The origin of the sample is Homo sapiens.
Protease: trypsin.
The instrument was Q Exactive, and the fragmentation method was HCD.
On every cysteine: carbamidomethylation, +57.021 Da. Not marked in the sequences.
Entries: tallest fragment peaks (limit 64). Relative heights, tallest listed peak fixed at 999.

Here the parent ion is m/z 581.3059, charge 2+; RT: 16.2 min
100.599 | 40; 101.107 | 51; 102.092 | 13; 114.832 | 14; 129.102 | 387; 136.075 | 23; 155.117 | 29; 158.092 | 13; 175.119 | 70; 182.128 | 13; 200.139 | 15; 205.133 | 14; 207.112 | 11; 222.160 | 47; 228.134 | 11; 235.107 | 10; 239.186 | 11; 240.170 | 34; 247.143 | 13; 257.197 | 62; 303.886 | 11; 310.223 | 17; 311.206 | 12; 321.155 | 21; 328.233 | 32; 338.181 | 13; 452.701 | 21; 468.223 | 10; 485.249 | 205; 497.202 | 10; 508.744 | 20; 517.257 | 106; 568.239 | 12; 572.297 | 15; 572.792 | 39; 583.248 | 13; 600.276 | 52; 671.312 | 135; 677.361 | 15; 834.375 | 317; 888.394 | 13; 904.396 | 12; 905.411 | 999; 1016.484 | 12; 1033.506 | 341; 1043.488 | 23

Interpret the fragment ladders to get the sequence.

Precursor m/z 581.3059 at 2+ works out to 1160.597 Da neutral mass.

In the y series, reading runs from the C-terminus and begins at water plus a proton (19.018):
y1 175.119: +156.101 = R
y2 338.181: +163.062 = Y
y3 485.249: +147.068 = F
y4 600.276: +115.027 = D
y5 671.312: +71.036 = A
y6 834.375: +163.063 = Y
y7 905.411: +71.036 = A
y8 1033.506: +128.095 = K
Step from the final y ion to the whole peptide (MH+): 128.10 = K

b ions in order from the N-terminus, measured from a proton (1.007):
b2 257.197: +256.190 = maybe K + K
b3 328.233: +71.036 = A
b? 677.361: +349.128 = possibly W + Y
Last b ion to whole peptide (MH+, less water): 466.23 = a gap (residues unknown)

The sequence assigned to this spectrum is KKAYADFYR, and its computed mass is 1160.598 Da.

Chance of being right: 0.99
Peaks accounted for:
a1: 101.107
imm. Y: 136.075
y1-NH3: 158.092
y1: 175.119
internal-KA: 200.139
internal-AY-CO: 207.112
internal-AY: 235.107
b2-H2O: 239.186
b2-NH3: 240.170
b2: 257.197
b3-H2O: 310.223
b3-NH3: 311.206
y2-NH3: 321.155
b3: 328.233
y2: 338.181
y3-NH3: 468.223
y3: 485.249
internal-YADF: 497.202
y8-NH3²⁺: 508.744
y8²⁺: 517.257
prec-H2O²⁺: 572.297
prec-NH3²⁺: 572.792
y4-NH3: 583.248
y4: 600.276
y5: 671.312
b6: 677.361
y6: 834.375
y7-NH3: 888.394
y7: 905.411
y8-NH3: 1016.484
y8: 1033.506